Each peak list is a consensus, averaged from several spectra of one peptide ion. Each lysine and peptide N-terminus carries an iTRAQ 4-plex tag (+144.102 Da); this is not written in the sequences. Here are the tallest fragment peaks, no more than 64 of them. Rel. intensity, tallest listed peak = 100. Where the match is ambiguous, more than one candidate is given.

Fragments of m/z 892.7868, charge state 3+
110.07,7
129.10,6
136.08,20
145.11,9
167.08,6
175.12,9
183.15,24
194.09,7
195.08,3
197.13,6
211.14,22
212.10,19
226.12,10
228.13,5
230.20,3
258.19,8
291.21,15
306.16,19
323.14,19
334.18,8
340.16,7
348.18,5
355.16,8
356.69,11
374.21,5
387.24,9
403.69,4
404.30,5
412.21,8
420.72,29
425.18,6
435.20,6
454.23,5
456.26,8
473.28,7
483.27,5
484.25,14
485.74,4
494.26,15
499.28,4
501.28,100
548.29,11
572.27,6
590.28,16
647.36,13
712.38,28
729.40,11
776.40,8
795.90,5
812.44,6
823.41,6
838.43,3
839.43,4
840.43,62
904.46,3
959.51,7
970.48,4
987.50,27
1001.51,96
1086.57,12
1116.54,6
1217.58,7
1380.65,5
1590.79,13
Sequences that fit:
1. IENPNQFVPLYTDPQEVLEMR (confidence 0.99)
PTMs: only the fixed ones
Formula: C117[13C]3H186N29[15N]O37S
Annotated peaks: 136.08 Imm-Y; 145.11 whole tag; 175.12 y1; 183.15 internal PL-CO; 197.13 internal VP; 211.14 internal PL; 212.10 internal NP; 226.12 internal PQ; 230.20 a1; 258.19 b1; 306.16 y2; 340.16 internal PNQ; 355.16 internal PQE; 374.21 internal PLY; 387.24 b2; 435.20 y3; 454.23 internal PQEV; 473.28 a3; 483.27 b3-H2O; 484.25 b3-NH3; 501.28 b3; 548.29 y4; 590.28 internal PLYTD; 647.36 y5; 712.38 b5; 776.40 y6; 795.90 y13^2+; 812.44 a6; 823.41 b6-NH3; 840.43 b6; 904.46 y7; 959.51 a7; 970.48 b7-NH3; 987.50 b7; 1001.51 y8; 1086.57 b8; 1116.54 y9; 1217.58 y10; 1380.65 y11; 1590.79 y13

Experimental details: Origin (species): Plasmodium falciparum. The peptide ions were fragmented by HCD.